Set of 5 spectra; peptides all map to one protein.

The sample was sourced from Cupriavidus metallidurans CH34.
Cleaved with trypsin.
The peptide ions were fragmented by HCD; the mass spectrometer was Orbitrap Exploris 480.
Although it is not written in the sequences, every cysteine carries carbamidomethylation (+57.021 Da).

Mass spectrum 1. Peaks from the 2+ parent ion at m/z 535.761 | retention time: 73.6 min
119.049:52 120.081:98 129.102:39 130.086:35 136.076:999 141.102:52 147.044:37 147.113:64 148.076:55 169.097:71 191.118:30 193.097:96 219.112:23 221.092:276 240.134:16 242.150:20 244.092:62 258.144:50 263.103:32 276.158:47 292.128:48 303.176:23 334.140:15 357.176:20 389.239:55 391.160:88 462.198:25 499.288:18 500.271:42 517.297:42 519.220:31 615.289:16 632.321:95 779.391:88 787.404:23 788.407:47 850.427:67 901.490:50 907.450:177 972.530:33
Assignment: YGAFDQIEK [99%]
Assigned peaks: y1 = 147.11 | y2 = 276.16 | y3 = 389.24 | y4 = 517.30 | y5 = 632.32 | y6 = 779.39 | y7 = 850.43 | y8 = 907.45 | b2 = 221.09 | b3 = 292.13 | y1-H2O = 129.10 | y1-NH3 = 130.09 | y2-H2O = 258.14 | y4-H2O = 499.29 | y4-NH3 = 500.27 | a2 = 193.10 | internal AF-CO = 191.12 | internal AF = 219.11 | internal QI = 242.15 | internal DQ = 244.09 | internal FD = 263.10 | internal AFD = 334.14 | internal DQI = 357.18 | internal FDQ = 391.16 | internal AFDQ = 462.20 | imm(F) = 120.08 | imm(Y) = 136.08

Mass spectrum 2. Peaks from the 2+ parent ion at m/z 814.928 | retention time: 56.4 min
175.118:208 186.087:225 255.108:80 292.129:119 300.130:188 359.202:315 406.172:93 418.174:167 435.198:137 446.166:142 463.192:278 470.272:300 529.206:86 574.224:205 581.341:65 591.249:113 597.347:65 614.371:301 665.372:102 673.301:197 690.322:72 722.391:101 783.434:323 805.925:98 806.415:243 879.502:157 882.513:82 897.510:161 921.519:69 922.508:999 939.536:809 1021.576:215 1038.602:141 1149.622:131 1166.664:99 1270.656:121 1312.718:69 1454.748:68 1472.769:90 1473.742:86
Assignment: GGANYQVPVEVRPSR [99%]
Assigned peaks: y1 = 175.12 | y3 = 359.20 | y5 = 614.37 | y8 = 939.54 | y8 2+ = 470.27 | y9 = 1038.60 | y10 = 1166.66 | y11 2+ = 665.37 | y12 2+ = 722.39 | b3 = 186.09 | b4 = 300.13 | b5 = 463.19 | b6 = 591.25 | b7 = 690.32 | b12 = 1270.66 | b14 = 1454.75 | y5-NH3 = 597.35 | y8-H2O = 921.52 | y8-NH3 = 922.51 | y9-NH3 = 1021.58 | y10-NH3 = 1149.62 | y11-NH3 = 1312.72 | b5-NH3 = 446.17 | b6-NH3 = 574.22 | b7-NH3 = 673.30 | a5 = 435.20 | p-H2O 2+ = 805.93 | p-NH3 2+ = 806.42 | internal YQ = 292.13 | internal NYQ = 406.17 | internal PVEVR = 581.34

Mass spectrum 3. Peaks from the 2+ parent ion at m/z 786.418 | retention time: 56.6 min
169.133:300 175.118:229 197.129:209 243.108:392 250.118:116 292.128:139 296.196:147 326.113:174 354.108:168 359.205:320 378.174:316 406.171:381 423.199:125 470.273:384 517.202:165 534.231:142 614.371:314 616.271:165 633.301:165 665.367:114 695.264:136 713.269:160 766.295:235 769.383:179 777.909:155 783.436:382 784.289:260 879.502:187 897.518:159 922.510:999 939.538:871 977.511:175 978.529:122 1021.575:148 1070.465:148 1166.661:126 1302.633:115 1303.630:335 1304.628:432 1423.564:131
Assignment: GANYQVPVEVRPSR [99%]
Assigned peaks: y1 = 175.12 | y3 = 359.21 | y5 = 614.37 | y8 = 939.54 | y8 2+ = 470.27 | y10 = 1166.66 | y11 2+ = 665.37 | b3 = 243.11 | b4 = 406.17 | b5 = 534.23 | b6 = 633.30 | y8-NH3 = 922.51 | y9-NH3 = 1021.58 | b5-NH3 = 517.20 | b6-NH3 = 616.27 | a4 = 378.17 | p-NH3 2+ = 777.91 | internal VP-CO = 169.13 | internal VP = 197.13 | internal YQ = 292.13 | internal VPV = 296.20

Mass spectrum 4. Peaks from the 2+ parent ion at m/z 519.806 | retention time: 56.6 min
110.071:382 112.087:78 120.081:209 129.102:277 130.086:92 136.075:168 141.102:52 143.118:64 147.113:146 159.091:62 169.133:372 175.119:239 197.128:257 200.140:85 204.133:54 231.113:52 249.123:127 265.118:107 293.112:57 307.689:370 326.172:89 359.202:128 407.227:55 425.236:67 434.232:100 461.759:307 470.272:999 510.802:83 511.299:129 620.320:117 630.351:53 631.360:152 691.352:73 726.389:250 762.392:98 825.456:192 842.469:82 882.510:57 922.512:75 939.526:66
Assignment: VPVEVRPSR [98%]
Assigned peaks: y1 = 175.12 | y3 = 359.20 | y5 2+ = 307.69 | y7 = 842.47 | y8 = 939.53 | y8 2+ = 470.27 | b2 = 197.13 | b4 = 425.24 | y6-NH3 = 726.39 | y7-NH3 = 825.46 | y8-NH3 = 922.51 | y8-NH3 2+ = 461.76 | b4-H2O = 407.23 | a2 = 169.13 | p-H2O 2+ = 510.80 | p-NH3 2+ = 511.30 | internal PVE = 326.17 | imm(R-NH3) = 112.09

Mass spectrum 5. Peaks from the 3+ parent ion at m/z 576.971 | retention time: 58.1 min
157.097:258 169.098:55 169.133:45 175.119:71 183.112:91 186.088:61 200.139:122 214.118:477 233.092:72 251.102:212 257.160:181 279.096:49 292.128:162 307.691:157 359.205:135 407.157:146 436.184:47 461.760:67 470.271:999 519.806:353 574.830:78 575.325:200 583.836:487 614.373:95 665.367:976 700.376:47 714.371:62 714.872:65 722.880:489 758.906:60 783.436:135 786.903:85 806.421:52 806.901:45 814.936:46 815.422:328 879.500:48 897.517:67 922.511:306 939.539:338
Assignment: VGGAN[Deamidated]YQVPVEVRPSR [99%]
Assigned peaks: y1 = 175.12 | y3 = 359.21 | y5 = 614.37 | y5 2+ = 307.69 | y8 = 939.54 | y8 2+ = 470.27 | y9 2+ = 519.81 | y10 2+ = 583.84 | y11 2+ = 665.37 | y12 2+ = 722.88 | y14 2+ = 786.90 | y15 2+ = 815.42 | b2 = 157.10 | b3 = 214.12 | y8-NH3 = 922.51 | y8-NH3 2+ = 461.76 | y10-H2O 2+ = 574.83 | y10-NH3 2+ = 575.33 | y12-NH3 2+ = 714.37 | y15-H2O 2+ = 806.42 | y15-NH3 2+ = 806.90 | internal GGA = 186.09 | internal N[Deamidated]Y-CO = 251.10 | internal N[Deamidated]Y = 279.10 | internal YQ = 292.13 | internal N[Deamidated]YQ = 407.16 | y12-NH3 2+ 13C = 714.87

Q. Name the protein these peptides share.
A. Small ribosomal subunit protein uS7 (rpsG, Q1LI28).

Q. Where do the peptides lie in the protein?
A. YGAFDQIEK (44-52), VGGANYQVPVEVRPSR (80-95), GGANYQVPVEVRPSR (81-95), GANYQVPVEVRPSR (82-95), VPVEVRPSR (87-95).

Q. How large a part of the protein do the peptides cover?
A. Sequence coverage is 16% (25 of 156 residues).